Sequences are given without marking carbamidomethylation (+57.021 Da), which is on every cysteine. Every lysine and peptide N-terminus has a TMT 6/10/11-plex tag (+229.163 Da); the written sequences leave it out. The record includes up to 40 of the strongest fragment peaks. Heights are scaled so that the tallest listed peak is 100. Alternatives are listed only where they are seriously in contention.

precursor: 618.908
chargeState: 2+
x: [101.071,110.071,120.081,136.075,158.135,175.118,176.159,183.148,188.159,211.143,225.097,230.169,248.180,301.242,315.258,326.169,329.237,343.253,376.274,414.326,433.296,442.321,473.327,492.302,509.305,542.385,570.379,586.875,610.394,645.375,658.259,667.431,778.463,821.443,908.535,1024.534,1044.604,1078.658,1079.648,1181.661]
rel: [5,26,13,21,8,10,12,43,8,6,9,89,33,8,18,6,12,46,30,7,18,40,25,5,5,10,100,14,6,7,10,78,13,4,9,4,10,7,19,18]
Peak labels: 376.274 (y1 +K) | 473.327 (y2 +P) | 343.253 (b1 +L) | 442.321 (b2 +V) | 570.379 (b3 +Q) | 667.431 (b4 +P) | 778.463 (y5-17) | 315.258 (a1) | 414.326 (a2) | 542.385 (a3) | 610.394 (prec-17^2) | 101.071 (imm. Q) | 230.169 (intact tag)
Best hit: LVQPPPK
Confidence: 99%
Not ruled out: -
Theoretical neutral mass: 1235.8007 Da
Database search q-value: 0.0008

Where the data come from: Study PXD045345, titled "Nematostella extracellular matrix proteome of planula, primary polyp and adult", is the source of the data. The biological source of the sample is Nematostella vectensis. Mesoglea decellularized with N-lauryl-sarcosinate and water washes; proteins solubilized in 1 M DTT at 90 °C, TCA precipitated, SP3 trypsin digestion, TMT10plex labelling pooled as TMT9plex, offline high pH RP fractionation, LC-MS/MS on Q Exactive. Sample details: material: decellularized mesoglea (extracellular matrix). Proteins were proteolysed with trypsin. The instrument used was Q Exactive.